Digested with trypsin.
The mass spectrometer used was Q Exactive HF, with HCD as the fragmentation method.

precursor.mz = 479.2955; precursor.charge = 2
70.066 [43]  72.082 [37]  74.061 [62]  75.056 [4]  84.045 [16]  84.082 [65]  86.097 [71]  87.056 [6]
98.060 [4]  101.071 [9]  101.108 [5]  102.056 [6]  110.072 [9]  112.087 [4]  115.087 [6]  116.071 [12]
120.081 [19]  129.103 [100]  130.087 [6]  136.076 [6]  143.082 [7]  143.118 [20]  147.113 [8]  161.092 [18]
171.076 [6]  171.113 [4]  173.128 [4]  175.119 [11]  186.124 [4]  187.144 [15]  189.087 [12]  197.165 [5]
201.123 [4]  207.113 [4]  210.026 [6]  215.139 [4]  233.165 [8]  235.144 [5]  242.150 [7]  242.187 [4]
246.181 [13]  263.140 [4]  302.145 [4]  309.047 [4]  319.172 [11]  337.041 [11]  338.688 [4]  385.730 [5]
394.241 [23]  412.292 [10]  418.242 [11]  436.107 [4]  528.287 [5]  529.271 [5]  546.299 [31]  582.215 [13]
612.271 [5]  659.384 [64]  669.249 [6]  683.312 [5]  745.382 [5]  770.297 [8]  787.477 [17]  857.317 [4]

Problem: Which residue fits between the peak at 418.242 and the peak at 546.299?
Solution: The peaks are 128.057 apart, matching glutamine (Q) with residue mass 128.059.

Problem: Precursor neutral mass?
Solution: In daltons, 956.576, from (m/z − 1.00728) × 2.

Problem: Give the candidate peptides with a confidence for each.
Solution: GIKIQVSGR 0.99

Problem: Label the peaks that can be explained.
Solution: 72.082 = imm(V); 84.045 = imm(Q-NH3); 84.082 = imm(K-NH3); 86.097 = imm(L/I); 101.071 = imm(Q); 101.108 = imm(K); 112.087 = imm(R-NH3); 143.118 = a2; 171.113 = b2; 175.119 = y1; 302.145 = y3-NH3; 319.172 = y3; 385.730 = y7-NH3²⁺; 394.241 = y7²⁺; 412.292 = b4; 418.242 = y4; 528.287 = y5-H2O; 529.271 = y5-NH3; 546.299 = y5; 659.384 = y6; 787.477 = y7

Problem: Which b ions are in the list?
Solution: b2 and b4.